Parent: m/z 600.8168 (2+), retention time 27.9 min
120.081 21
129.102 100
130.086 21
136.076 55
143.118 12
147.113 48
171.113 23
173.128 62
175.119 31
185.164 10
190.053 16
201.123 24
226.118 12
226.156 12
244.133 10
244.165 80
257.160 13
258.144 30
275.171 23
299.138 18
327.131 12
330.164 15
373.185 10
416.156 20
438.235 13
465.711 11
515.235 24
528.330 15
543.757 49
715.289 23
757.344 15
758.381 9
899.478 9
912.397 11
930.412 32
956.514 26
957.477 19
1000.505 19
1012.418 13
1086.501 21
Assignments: y1 +K = 147.113, y2 +P = 244.165, y6 = 758.381, y8 +EI = 1000.505, b2 +TV = 201.123, b3 +E = 330.164, y1-H2O = 129.102, y1-NH3 = 130.086, y2-H2O = 226.156, a2 = 173.128, int(HYD) = 416.156, immonium Y = 136.076
Rank 1: TVEIVHYDPK
Match probability: 99%
Elemental formula: C55H85N13O17
Theoretical neutral mass: 1199.6186 Da
Precursor mass error: +0.3 ppm
Share of listed intensity explained: 47%
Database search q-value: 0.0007
Measured neutral mass: 1199.619 Da

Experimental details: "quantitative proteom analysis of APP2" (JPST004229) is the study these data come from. The analysed material came from Arabidopsis thaliana. Digestion: trypsin. Run on Orbitrap Exploris 480, fragmented with HCD.